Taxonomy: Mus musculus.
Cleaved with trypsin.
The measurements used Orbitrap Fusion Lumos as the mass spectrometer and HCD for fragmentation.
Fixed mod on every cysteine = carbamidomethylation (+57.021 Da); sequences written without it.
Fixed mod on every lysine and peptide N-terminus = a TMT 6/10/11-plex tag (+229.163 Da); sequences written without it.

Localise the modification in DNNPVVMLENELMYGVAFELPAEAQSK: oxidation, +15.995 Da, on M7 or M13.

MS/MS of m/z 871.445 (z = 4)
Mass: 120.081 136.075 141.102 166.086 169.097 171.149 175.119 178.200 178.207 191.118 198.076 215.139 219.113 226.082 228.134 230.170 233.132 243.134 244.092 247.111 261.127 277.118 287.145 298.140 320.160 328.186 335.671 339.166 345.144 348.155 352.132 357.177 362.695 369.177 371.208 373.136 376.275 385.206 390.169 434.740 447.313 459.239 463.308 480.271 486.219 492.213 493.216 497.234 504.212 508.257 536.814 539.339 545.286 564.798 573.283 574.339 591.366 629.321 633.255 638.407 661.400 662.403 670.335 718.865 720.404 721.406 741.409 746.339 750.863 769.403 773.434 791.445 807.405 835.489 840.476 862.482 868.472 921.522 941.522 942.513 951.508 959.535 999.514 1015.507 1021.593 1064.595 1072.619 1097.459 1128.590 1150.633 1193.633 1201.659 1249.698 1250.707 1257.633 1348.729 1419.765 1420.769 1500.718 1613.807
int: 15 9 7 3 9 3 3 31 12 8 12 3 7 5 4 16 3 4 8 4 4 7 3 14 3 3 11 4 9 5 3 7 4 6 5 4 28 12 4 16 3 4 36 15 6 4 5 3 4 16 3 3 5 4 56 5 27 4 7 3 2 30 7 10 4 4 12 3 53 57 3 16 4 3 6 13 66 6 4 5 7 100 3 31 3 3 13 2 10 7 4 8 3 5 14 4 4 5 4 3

The fragment evidence, b7+ at 1015.507, b8+ at 1128.590 and b9+ at 1257.633, agrees with M7 but not with M13. Site assignment: M7 (DNNPVVM(ox)LENELMYGVAFELPAEAQSK).

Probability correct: 99%
Fragment annotation: 120.081 -> imm. F | 136.075 -> imm. Y | 141.102 -> internal PA-CO | 169.097 -> internal PA | 191.118 -> internal AF-CO | 215.139 -> internal LE-CO | 219.113 -> internal AF | 226.082 -> internal EN-H2O | 228.134 -> internal GVA | 230.170 -> tag ion | 233.132 -> internal M(ox)L-CO | 243.134 -> internal LE | 244.092 -> internal EN | 247.111 -> internal VM(ox) | 261.127 -> internal M(ox)L | 277.118 -> internal FE | 298.140 -> internal PAE | 320.160 -> internal YGV | 339.166 -> internal LEN-H2O | 348.155 -> internal AFE | 352.132 -> internal MYG | 357.177 -> internal LEN | 369.177 -> internal PAEA | 373.136 -> internal ENE | 376.275 -> y1+ | 390.169 -> internal M(ox)LE | 459.239 -> b2+ | 463.308 -> y2+ | 480.271 -> y7++ | 486.219 -> internal LENE | 497.234 -> internal PAEAQ | 504.212 -> internal M(ox)LEN | 536.814 -> y8++ | 545.286 -> a3+ | 573.283 -> b3+ | 574.339 -> y3-NH3+ | 591.366 -> y3+ | 662.403 -> y4+ | 670.335 -> b4+ | 741.409 -> a5+ | 769.403 -> b5+ | 773.434 -> y5-H2O+ | 791.445 -> y5+ | 840.476 -> a6+ | 862.482 -> y6+ | 868.472 -> b6+ | 941.522 -> y7-H2O+ | 942.513 -> y7-NH3+ | 951.508 -> b7-CH4SO+ | 959.535 -> y7+ | 1015.507 -> b7+ | 1064.595 -> b8-CH4SO+ | 1072.619 -> y8+ | 1128.590 -> b8+ | 1193.633 -> b9-CH4SO+ | 1201.659 -> y9+ | 1257.633 -> b9+ | 1348.729 -> y10+ | 1419.765 -> y11+ | 1420.769 -> y11+ isotope | 1500.718 -> b11+ | 1613.807 -> b12+